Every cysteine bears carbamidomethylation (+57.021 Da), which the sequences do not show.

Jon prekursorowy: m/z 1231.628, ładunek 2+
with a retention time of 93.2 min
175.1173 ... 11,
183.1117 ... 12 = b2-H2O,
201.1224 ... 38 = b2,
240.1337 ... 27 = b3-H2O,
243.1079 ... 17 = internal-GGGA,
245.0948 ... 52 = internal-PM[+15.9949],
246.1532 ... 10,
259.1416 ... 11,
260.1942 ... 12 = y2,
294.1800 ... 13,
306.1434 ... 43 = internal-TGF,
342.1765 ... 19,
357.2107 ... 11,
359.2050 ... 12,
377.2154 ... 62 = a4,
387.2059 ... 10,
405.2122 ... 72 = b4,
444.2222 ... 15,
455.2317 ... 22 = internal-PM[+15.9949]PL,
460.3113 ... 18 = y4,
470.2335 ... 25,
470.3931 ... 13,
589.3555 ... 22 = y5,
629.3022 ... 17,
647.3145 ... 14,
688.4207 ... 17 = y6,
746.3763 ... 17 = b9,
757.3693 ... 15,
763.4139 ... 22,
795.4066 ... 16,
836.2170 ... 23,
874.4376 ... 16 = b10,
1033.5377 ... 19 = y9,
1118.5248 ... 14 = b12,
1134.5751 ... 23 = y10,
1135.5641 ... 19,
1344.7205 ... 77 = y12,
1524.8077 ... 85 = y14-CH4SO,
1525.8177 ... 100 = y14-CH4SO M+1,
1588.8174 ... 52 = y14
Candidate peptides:
1. VTGFVGGGAQPM[+15.9949]PLTSEEVESLLK (very likely)
Theoretical neutral mass: 2461.2410 Da; Matched intensity: 75%; Bonds covered: 11 of 23; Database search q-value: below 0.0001; Order not shown by the fragments: V1-T2, G3-F4, V5-A9, P11-M12, P13-L14, S16-E18, S21-L22, L23-K24

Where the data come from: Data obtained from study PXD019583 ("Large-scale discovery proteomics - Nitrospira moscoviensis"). The sample derives from Nitrospira moscoviensis. Experimental condition: run type: fraction series; strain: M-1; genome: NZ_CP011801.1; material: cells; medium: NOB mineral salts medium with nitrite; setting: membrane bioreactor, steady state; extract: soluble protein fraction, high pH reversed-phase fractionated; fraction: high pH fraction 6. Digestion: trypsin. Acquisition was done on Q Exactive.